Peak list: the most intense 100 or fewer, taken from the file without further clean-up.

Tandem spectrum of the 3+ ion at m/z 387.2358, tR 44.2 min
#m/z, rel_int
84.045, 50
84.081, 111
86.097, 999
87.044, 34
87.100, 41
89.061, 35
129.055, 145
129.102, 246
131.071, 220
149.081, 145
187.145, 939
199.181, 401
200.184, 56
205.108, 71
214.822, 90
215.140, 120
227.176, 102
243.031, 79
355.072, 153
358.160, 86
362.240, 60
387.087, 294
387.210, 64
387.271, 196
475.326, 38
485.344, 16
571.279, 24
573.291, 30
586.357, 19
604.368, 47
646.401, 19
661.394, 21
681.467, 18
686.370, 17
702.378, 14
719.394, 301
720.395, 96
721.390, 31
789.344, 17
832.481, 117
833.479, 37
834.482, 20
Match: TIIIDEIKSK (secure, 99%)
Chemical formula: C52H94N12O17
Mass error: -0.4 ppm
Explained intensity: 69%
Bond coverage: 6 of 9
Precursor neutral mass: 1158.686 Da
Ions assigned: 86.097: Imm-L/I, 187.145: a2, 199.181: internal-II-CO, 719.394: y6, 129.102: y1-H2O, 215.140: b2, 832.481: y7, 84.081: Imm-K-NH3, 227.176: internal-II, 720.395: y6+i, 358.160: internal-IDE, 362.240: y3, 200.184: internal-II-CO+i, 84.045: Imm-E-H2O, 604.368: y5, 87.100: Imm-L/I+i, 475.326: y4, 833.479: y7+i, 834.482: y7+2i, 586.357: y5-H2O

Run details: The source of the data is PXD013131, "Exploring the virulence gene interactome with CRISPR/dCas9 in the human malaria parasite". The sample under study is from Plasmodium falciparum 3D7. Sample conditions: strain: 3D7. The sample was digested using trypsin. The instrument in this experiment was Q Exactive HF-X; ions were fragmented by HCD.